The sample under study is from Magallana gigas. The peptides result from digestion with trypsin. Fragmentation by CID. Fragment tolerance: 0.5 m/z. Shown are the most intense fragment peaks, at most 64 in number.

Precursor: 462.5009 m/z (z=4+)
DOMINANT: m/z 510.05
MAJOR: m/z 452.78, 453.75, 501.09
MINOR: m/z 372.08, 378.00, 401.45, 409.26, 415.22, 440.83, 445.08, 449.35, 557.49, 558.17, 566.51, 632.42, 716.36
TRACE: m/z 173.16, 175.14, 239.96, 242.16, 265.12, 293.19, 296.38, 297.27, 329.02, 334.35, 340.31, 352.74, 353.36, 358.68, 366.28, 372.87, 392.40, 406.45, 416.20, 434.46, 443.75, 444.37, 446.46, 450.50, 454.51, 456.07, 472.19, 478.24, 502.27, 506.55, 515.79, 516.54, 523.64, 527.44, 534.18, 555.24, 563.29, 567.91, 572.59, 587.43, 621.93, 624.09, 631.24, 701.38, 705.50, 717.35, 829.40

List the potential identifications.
{"KLSEEELNSLIAHAHR": "99%"}

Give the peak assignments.
510.05 is y9++, 452.78 is y8++, 716.36 is b6+, 415.22 is b7++ or y11-H2O+++, 566.51 is y10++, 409.26 is y7++, 557.49 is y10-H2O++, 378.00 is y10+++, 352.74 is y6++, 358.68 is b6++, 340.31 is y9+++, 717.35 is b6+ isotope, 587.43 is b5+, 515.79 is b9++, 175.14 is y1+, 242.16 is b2+, 829.40 is b7+